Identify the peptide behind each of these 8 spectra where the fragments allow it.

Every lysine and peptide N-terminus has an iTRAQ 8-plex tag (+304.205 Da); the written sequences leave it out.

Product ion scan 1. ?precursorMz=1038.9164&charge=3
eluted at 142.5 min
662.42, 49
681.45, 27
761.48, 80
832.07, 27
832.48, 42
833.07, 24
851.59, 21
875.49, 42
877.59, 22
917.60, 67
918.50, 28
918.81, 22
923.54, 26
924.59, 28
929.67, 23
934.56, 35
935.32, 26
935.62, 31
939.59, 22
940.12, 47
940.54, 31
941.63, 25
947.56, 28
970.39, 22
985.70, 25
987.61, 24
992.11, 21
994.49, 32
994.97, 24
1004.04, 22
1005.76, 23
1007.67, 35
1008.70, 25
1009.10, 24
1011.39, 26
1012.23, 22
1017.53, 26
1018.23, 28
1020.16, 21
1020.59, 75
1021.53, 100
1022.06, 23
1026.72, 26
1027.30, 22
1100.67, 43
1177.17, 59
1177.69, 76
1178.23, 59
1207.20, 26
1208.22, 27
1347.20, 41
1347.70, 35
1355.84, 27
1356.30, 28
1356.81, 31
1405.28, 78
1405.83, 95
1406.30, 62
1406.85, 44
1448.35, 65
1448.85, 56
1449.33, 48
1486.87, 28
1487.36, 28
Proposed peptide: VEEVPELPLVVEDKVESYK picked at isotope +1
Estimated probability: 75%
Ions assigned: 929.67 -> y5, 681.45 -> y6^2, 1007.67 -> y12^2, 1177.17 -> y15^2, 1355.84 -> y18^2, 662.42 -> b3, 761.48 -> b4, 987.61 -> b6, 1100.67 -> b7, 1207.20 -> b16^2

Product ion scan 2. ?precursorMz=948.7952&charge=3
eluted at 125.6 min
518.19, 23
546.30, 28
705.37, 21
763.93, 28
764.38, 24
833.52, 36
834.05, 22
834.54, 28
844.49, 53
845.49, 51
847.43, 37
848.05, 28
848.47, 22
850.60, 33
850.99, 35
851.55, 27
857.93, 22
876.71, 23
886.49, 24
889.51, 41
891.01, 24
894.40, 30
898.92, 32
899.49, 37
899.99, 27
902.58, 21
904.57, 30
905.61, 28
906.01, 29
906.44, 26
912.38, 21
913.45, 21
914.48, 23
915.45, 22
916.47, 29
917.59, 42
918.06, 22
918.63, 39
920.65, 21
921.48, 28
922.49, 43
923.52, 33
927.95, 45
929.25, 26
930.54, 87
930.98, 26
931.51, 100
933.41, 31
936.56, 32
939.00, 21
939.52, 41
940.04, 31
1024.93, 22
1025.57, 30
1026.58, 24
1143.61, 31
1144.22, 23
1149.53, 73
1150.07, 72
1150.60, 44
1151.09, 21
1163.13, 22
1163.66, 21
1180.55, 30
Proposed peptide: VSN(deam)SGGSM(ox)SVSLVADENPFAQSALR
Estimated probability: 50%
Ions assigned: 889.51 -> y8, 902.58 -> y17^2, 894.40 -> b7, 763.93 -> b13^2, 921.48 -> b16^2, 848.05 -> b15-H2O^2

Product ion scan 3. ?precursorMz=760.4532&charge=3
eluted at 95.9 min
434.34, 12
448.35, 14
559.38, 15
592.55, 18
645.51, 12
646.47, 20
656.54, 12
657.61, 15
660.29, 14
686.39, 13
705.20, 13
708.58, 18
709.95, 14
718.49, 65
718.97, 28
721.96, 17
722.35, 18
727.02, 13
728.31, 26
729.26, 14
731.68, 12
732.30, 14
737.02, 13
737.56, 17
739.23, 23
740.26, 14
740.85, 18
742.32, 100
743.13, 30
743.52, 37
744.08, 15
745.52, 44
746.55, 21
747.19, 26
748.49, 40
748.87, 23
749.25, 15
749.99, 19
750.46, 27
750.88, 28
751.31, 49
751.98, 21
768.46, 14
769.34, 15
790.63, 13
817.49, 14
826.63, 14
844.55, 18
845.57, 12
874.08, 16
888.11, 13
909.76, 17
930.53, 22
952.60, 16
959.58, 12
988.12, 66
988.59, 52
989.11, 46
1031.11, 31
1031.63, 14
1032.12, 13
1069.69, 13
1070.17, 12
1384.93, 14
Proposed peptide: ASKPTLNDVVIVSATR
Estimated probability: 99%
Modified residues: only the fixed ones
Monoisotopic mass: 2278.3470 Da
Precursor error: -4.0 ppm
Cleavage: one end was not made by the enzyme
Ions assigned: 434.34 -> y4, 646.47 -> y6, 745.52 -> y7, 844.55 -> y8, 959.58 -> y9, 1384.93 -> y13, 952.60 -> y15^2, 448.35 -> b3^2, 718.49 -> b8^2, 817.49 -> b10^2, 874.08 -> b11^2, 746.55 -> y7 13C, 845.57 -> y8 13C

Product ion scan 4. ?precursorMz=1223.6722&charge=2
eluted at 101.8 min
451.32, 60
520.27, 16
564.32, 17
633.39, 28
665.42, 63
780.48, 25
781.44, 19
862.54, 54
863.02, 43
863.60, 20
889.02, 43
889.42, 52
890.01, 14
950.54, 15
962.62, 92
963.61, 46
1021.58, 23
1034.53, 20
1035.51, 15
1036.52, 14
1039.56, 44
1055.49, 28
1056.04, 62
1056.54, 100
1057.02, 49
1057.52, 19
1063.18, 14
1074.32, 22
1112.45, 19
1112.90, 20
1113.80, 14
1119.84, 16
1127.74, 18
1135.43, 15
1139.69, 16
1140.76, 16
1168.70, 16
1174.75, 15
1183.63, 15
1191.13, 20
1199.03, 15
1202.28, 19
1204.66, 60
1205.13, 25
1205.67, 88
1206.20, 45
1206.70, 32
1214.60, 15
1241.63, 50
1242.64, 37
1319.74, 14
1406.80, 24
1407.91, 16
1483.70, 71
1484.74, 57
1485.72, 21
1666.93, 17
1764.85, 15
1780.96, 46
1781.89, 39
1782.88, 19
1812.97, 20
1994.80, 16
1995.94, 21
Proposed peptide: SQIFSTASDNQPTVTIK picked at isotope +1
Estimated probability: 85%
Modified residues: only the fixed ones
Monoisotopic mass: 2444.3372 Da
Ions assigned: 451.32 -> y1, 564.32 -> y2, 665.42 -> y3, 962.62 -> y6, 1204.66 -> y8, 1319.74 -> y9, 1406.80 -> y10, 1812.97 -> y14, 520.27 -> b2, 633.39 -> b3, 780.48 -> b4, 1039.56 -> b7, 1241.63 -> b9, 1483.70 -> b11, 1780.96 -> b14, 950.54 -> b6-H2O, 1021.58 -> b7-H2O, 963.61 -> y6 13C, 1242.64 -> b9 13C, 1407.91 -> y10 13C, 1484.74 -> b11 13C, 1781.89 -> b14 13C

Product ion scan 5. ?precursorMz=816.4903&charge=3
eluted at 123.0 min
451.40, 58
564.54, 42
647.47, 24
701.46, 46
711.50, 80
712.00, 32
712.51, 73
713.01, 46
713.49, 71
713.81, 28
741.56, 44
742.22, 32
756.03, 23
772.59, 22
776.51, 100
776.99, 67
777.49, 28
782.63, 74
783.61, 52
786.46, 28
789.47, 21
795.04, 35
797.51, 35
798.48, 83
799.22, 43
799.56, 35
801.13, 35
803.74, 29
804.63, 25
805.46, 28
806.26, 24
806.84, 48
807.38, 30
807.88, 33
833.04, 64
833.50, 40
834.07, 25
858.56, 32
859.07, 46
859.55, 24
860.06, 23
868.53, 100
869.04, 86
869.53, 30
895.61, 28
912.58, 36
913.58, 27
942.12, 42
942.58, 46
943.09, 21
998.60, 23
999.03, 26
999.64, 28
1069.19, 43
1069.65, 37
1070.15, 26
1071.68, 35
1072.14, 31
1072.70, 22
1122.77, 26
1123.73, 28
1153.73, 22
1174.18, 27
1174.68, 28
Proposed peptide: KVESLQEEIAFLK picked at isotope +1
Estimated probability: 85%
Modified residues: only the fixed ones
Monoisotopic mass: 2445.4611 Da
Ions assigned: 451.40 -> y1, 564.54 -> y2, 711.50 -> y3, 782.63 -> y4, 895.61 -> y5, 1153.73 -> y7, 741.56 -> y10^2, 647.47 -> b6^2, 712.00 -> b7^2, 776.51 -> b8^2, 833.04 -> b9^2, 868.53 -> b10^2, 942.12 -> b11^2, 999.03 -> b12^2

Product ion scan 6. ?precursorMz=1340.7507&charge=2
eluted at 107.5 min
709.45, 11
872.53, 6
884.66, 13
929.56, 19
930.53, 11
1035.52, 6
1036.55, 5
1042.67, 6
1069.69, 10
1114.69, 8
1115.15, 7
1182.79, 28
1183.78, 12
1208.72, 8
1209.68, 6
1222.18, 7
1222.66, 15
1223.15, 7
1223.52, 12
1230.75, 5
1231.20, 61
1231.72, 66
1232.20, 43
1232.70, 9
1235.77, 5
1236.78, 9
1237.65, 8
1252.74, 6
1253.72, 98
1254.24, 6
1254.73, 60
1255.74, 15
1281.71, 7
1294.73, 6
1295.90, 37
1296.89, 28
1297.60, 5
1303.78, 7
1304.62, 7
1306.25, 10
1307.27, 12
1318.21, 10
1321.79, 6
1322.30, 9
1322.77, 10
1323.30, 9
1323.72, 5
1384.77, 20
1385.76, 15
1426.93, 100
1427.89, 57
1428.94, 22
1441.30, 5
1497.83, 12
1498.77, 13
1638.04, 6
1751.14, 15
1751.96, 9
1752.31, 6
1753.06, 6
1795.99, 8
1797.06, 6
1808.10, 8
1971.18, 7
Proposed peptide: FKGQILMPNIGYGSNK picked at isotope +1
Estimated probability: 90%
Modified residues: only the fixed ones
Monoisotopic mass: 2678.5346 Da
Ions assigned: 709.45 -> y4, 872.53 -> y5, 929.56 -> y6, 1042.67 -> y7, 1253.72 -> y9, 1384.77 -> y10, 1497.83 -> y11, 1795.99 -> y14, 1114.69 -> y15^2, 884.66 -> b2, 1069.69 -> b4, 1182.79 -> b5, 1295.90 -> b6, 1426.93 -> b7, 1638.04 -> b9, 1751.14 -> b10, 1808.10 -> b11, 1971.18 -> b12, 1235.77 -> y9-H2O, 1236.78 -> y9-NH3, 930.53 -> y6 13C, 1183.78 -> b5 13C, 1296.89 -> b6 13C, 1385.76 -> y10 13C, 1427.89 -> b7 13C, 1498.77 -> y11 13C, 1751.96 -> b10 13C, 1797.06 -> y14 13C

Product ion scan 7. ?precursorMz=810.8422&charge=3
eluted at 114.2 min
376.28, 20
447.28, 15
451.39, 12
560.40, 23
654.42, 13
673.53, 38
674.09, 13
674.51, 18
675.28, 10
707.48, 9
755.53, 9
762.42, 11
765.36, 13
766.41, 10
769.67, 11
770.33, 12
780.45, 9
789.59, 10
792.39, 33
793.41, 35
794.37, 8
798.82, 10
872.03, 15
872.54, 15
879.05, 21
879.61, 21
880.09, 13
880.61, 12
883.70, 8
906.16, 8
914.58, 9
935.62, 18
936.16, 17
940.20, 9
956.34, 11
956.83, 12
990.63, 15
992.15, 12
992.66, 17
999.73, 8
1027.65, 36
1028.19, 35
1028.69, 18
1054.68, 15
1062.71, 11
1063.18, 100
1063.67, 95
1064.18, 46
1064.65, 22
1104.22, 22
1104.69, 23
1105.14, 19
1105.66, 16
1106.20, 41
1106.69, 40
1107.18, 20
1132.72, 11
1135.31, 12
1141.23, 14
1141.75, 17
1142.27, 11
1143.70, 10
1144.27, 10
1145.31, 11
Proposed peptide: AAILPTSIFLTN(deam)KK
Estimated probability: 60%
Also possible: AAILPTSIFLTNKK picked at isotope +1 (30%)
A deamidated peptide is hard to tell from a heavier isotope of the unmodified one.
Ions assigned, taking the likeliest candidate: 451.39 -> y1, 883.70 -> y2, 780.45 -> y8^2, 879.61 -> y10^2, 936.16 -> y11^2, 992.66 -> y12^2, 1028.19 -> y13^2, 376.28 -> b1, 447.28 -> b2, 560.40 -> b3, 673.53 -> b4, 990.63 -> b13^2

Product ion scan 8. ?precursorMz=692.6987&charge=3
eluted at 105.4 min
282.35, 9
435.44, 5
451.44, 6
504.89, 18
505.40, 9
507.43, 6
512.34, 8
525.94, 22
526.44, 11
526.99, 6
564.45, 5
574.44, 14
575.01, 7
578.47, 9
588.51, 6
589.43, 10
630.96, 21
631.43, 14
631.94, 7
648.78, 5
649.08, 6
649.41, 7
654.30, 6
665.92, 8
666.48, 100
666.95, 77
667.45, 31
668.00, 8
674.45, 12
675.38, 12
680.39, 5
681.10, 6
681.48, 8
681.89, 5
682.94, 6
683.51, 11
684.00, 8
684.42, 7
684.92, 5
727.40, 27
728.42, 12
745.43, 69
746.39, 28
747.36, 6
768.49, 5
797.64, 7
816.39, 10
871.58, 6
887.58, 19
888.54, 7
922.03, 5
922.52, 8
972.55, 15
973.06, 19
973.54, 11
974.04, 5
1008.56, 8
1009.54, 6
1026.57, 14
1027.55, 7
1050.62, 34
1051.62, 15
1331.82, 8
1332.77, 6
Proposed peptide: TTPPSVYPLAPGSAAQTN
Estimated probability: 90%
Modified residues: only the fixed ones
Monoisotopic mass: 2075.0842 Da
Precursor error: -4.8 ppm
Cleavage: one end was not made by the enzyme
Ions assigned: 745.43 -> y8, 816.39 -> y9, 1026.57 -> y11, 507.43 -> b2, 887.58 -> b6, 1050.62 -> b7, 525.94 -> b7^2, 630.96 -> b9^2, 1331.82 -> b10, 666.48 -> b10^2, 922.03 -> b16^2, 972.55 -> b17^2, 727.40 -> y8-H2O, 1008.56 -> y11-H2O, 683.51 -> b4-H2O, 728.42 -> y8-H2O 13C, 746.39 -> y8 13C, 888.54 -> b6 13C, 1027.55 -> y11 13C, 1051.62 -> b7 13C, 1332.77 -> b10 13C

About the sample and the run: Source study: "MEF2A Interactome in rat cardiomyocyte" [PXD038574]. Organism(s): Rattus norvegicus. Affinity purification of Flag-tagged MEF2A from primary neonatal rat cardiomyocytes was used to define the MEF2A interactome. Digested with trypsin. The fragmentation method was CID, and the measurements were made on Orbitrap Fusion. Low-resolution MS/MS; allow 0.5 m/z on fragment masses.